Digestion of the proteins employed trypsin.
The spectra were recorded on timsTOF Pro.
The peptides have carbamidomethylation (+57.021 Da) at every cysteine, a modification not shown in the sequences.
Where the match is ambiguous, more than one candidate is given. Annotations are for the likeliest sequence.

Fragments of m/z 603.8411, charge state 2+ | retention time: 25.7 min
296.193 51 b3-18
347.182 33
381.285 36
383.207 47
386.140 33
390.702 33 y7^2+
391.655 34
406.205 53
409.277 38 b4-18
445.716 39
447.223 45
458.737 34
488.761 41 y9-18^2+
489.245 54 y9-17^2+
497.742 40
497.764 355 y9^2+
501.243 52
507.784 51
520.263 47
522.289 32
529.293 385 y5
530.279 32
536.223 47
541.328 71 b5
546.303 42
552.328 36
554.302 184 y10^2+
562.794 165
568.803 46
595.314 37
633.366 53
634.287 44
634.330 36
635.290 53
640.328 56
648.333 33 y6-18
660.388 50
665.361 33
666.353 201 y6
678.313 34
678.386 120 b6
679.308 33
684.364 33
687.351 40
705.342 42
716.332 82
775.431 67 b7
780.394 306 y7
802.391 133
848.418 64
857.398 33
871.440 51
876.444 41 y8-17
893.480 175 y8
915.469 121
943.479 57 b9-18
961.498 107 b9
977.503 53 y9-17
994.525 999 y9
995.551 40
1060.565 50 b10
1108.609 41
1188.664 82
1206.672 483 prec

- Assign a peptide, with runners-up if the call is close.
    VLTLNHPDAVK (confident)

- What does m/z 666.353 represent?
  Peak at m/z 666.353, assigned y6: the last 6 residues (HPDAVK), charge 1+.

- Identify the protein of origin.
  Geranylgeranyl pyrophosphate synthase (GGPS1, P56966), residues 103 to 113.

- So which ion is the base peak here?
  Ion y9 is the peak at m/z 994.525: the last 9 residues (TLNHPDAVK), charge 1+.